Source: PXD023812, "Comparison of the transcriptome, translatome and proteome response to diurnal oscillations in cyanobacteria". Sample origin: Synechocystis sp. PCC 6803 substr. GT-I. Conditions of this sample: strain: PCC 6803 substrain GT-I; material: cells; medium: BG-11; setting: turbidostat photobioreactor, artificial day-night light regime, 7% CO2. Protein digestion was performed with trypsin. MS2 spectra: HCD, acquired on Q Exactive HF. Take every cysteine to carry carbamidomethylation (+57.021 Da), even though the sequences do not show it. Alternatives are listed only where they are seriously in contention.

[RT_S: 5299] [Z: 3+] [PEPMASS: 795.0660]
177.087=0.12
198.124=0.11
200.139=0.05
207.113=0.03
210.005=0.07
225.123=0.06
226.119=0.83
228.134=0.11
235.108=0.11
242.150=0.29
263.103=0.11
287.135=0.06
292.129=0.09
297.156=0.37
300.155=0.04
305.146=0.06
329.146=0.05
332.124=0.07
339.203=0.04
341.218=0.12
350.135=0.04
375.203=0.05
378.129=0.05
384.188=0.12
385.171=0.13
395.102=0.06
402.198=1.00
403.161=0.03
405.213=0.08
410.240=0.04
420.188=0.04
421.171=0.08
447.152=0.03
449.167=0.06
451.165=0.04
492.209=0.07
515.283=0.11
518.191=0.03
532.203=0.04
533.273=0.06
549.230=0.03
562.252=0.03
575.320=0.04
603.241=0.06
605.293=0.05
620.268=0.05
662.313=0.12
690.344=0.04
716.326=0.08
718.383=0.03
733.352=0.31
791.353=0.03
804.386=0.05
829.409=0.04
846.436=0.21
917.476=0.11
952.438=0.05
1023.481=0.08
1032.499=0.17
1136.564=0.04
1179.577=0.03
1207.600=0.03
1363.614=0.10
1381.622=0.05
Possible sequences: {"IQYQEALADFDSFLNLLPQAS": "firm"}
Formula: C109H163N25O35
Calculated monoisotopic mass: 2382.1743 Da
Error: +0.8 ppm
Explained intensity: 87%
Observed mass: 2382.176 Da
Fragment assignments: y2 at 177.087; internal PQ-CO at 198.124; internal LN-CO at 200.139; internal SF-CO at 207.113; b2-NH3 at 225.123; internal PQ at 226.119; internal LN at 228.134; internal SF at 235.108; b2 at 242.150; internal DF at 263.103; y3-H2O at 287.135; internal QY at 292.129; internal PQA at 297.156; internal LAD at 300.155; y3 at 305.146; internal QEA at 329.146; internal FDS-H2O at 332.124; internal LPQ at 339.203; internal LNL at 341.218; internal FDS at 350.135; internal FLN at 375.203; internal DFD at 378.129; y4-H2O at 384.188; y4-NH3 at 385.171; y4 at 402.198; internal YQE-H2O at 403.161; b3 at 405.213; internal LPQA at 410.240; internal QYQ at 420.188; internal YQE at 421.171; internal ADFD at 449.167; internal YQEA at 492.209; y5 at 515.283; b4 at 533.273; internal QYQE at 549.230; b5 at 662.313; b6-NH3 at 716.326; b6 at 733.352; b7-NH3 at 829.409; b7 at 846.436; b8 at 917.476; b9 at 1032.499; b10 at 1179.577; b12-H2O at 1363.614; b12 at 1381.622